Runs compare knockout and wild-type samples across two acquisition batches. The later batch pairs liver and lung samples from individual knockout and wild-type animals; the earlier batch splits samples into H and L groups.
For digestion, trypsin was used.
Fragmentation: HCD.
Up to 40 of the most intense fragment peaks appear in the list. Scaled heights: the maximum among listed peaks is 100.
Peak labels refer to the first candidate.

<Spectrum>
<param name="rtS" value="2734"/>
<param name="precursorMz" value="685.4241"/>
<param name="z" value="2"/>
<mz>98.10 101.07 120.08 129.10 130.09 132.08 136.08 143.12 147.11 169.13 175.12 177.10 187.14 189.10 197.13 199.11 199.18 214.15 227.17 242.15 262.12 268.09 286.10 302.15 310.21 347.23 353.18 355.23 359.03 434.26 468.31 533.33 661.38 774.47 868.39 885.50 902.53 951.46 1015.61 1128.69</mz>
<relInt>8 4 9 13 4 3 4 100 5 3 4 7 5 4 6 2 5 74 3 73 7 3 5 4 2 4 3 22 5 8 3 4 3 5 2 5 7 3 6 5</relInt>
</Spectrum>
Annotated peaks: 147.11 y1 +K, 347.23 y3 +SI, 434.26 y4 +S, 533.33 y5 +V, 661.38 y6 +Q, 774.47 y7 +L, 902.53 y8 +Q, 1015.61 y9 +I, 1128.69 y10 +L, 242.15 b2 +[+57.0215]-LA, 355.23 b3 +L, 468.31 b4 +I, 129.10 y1-H2O, 130.09 y1-NH3, 885.50 y8-NH3, 143.12 a1, 214.15 a2, 199.18 internal-LI-CO, 227.17 internal-LI, 101.07 imm. Q
Proposed peptide: [+57.0215]-LALIQLQVSSIK
Est. probability: 70%
Not ruled out: anything else (confidence 30%)
Observed mass: 1368.834 Da